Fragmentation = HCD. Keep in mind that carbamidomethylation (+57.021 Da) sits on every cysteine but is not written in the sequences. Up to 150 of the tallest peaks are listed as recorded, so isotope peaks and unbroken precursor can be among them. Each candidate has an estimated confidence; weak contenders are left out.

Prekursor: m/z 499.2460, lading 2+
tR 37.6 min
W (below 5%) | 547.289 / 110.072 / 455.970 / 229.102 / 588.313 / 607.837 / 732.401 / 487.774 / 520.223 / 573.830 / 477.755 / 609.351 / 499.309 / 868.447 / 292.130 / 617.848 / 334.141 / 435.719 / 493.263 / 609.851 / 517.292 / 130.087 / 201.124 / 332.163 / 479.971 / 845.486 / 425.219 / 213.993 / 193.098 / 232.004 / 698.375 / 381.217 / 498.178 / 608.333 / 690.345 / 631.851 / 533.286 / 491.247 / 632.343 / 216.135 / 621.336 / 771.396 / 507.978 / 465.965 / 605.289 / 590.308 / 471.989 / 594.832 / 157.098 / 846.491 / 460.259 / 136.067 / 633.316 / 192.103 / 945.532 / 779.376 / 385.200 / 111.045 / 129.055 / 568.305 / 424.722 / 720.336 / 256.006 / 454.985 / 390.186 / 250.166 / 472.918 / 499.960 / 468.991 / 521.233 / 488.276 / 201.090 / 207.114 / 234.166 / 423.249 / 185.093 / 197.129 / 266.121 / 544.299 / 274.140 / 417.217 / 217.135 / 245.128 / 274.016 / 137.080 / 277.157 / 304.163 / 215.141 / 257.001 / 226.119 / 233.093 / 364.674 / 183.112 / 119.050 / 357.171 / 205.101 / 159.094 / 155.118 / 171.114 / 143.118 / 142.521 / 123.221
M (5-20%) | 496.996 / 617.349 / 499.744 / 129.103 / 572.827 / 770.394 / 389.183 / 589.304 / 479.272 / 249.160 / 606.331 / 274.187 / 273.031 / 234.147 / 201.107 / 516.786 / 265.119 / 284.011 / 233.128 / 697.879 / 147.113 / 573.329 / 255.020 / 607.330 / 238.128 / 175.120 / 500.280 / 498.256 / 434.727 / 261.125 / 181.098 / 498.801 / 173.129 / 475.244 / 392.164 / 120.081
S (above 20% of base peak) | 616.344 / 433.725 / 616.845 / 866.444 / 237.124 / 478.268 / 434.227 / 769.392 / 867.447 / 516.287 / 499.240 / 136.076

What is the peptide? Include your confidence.
MPYQPFSK
Conf.: confident

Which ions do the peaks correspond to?
m/z 120.081: imm. F
m/z 129.103: y1-H2O
m/z 130.087: y1-NH3
m/z 136.076: imm. Y
m/z 137.080: imm. Y iso1
m/z 147.113: y1
m/z 201.107: a2
m/z 216.135: y2-H2O
m/z 217.135: internal PF-CO
m/z 226.119: internal QP
m/z 229.102: b2
m/z 233.128: internal PY-CO
m/z 234.147: y2
m/z 245.128: internal PF
m/z 261.125: internal PY
m/z 292.130: internal YQ
m/z 332.163: internal PFS
m/z 381.217: y3
m/z 385.200: y6 2+
m/z 389.183: internal PYQ
m/z 390.186: internal PYQ iso1
m/z 392.164: b3
m/z 424.722: y7-H2O 2+
m/z 433.725: y7 2+
m/z 434.227: y7 2+ iso1
m/z 434.727: y7 2+ iso2
m/z 460.259: y4-H2O
m/z 478.268: y4
m/z 479.272: y4 iso1
m/z 520.223: b4
m/z 588.313: y5-H2O
m/z 589.304: y5-NH3
m/z 590.308: y5-NH3 iso1
m/z 606.331: y5
m/z 607.330: y5 iso1
m/z 608.333: y5 iso2
m/z 720.336: internal PYQPFS
m/z 769.392: y6
m/z 770.394: y6 iso1
m/z 771.396: y6 iso2
m/z 866.444: y7
m/z 867.447: y7 iso1
m/z 868.447: y7 iso2

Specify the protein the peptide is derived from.
Eukaryotic translation initiation factor 3 subunit D (EIF3D, O15371), residues 28 to 35.

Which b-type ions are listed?
b2, b3 and b4.

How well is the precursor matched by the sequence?
The calculated value is m/z 499.2442, and the resulting error is +3.6 ppm.

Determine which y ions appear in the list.
y1, y2, y3, y4, y5, y6 and y7.